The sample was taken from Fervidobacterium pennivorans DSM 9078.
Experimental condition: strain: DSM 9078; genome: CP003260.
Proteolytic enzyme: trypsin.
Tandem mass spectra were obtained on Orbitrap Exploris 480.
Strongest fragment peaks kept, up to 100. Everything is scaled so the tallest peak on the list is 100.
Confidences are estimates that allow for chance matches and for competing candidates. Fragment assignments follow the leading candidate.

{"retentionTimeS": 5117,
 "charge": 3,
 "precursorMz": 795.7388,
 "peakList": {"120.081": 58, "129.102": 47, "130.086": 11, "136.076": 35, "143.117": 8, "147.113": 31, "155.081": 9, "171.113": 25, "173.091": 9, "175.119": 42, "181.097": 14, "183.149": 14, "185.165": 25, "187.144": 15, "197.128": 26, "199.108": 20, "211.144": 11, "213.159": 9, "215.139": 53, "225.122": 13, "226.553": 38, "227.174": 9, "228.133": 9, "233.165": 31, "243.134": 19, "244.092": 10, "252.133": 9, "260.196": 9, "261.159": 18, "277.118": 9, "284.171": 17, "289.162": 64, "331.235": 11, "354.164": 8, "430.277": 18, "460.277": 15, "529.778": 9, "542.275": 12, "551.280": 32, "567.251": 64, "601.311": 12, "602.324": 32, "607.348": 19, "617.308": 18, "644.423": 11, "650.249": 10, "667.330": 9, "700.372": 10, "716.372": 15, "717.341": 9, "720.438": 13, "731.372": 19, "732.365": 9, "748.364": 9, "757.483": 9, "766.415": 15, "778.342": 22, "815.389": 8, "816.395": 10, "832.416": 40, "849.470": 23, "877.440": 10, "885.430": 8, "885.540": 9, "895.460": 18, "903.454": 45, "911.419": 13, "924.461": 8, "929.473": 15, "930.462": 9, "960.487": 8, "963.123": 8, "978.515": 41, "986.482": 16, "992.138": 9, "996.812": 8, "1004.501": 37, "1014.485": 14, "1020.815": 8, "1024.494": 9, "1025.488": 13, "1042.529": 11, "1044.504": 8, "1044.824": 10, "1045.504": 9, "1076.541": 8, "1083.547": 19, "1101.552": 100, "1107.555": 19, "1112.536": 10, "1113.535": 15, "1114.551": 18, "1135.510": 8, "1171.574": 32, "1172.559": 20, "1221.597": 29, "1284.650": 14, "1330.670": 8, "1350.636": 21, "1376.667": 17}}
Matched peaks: y11+ 1101.55, immonium F 120.08, y9+ 903.45, y1+ 175.12, y8+ 832.42, y10+ 1004.50, immonium Y 136.08, y6+ 602.32, b9+ 1171.57, y11++ 551.28, a2+ 233.17, y7+ 731.37, y11-H2O+ 1083.55, b7+ 895.46, y4+ 430.28, b2+ 261.16, y10-H2O+ 986.48, b6+ 766.42, b10+ 1284.65, b8-NH3+ 1025.49, y11-H2O++ 542.28, b8+ 1042.53, b7-H2O+ 877.44, int GDA 244.09, y8-NH3+ 815.39
Top candidate: LFYDKVEFEIPTATEGDALAR
How sure: firm, 99%
Also possible: none found
Elemental formula: C109H165N25O35 | Calculated mass: 2384.1900 Da | Precursor error: +1.9 ppm | Cleavages seen: 13 of 20 | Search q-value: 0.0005 | Protein: NADH:ubiquinone oxidoreductase 49 kD subunit 7 (Ferpe_2011, H9UEW5) | Observed mass: 2384.195 Da | Peptide ends: one end was not made by the enzyme | Residues whose order the peaks leave open: L1-F2, Y3-V6, G16-D17, A18-A20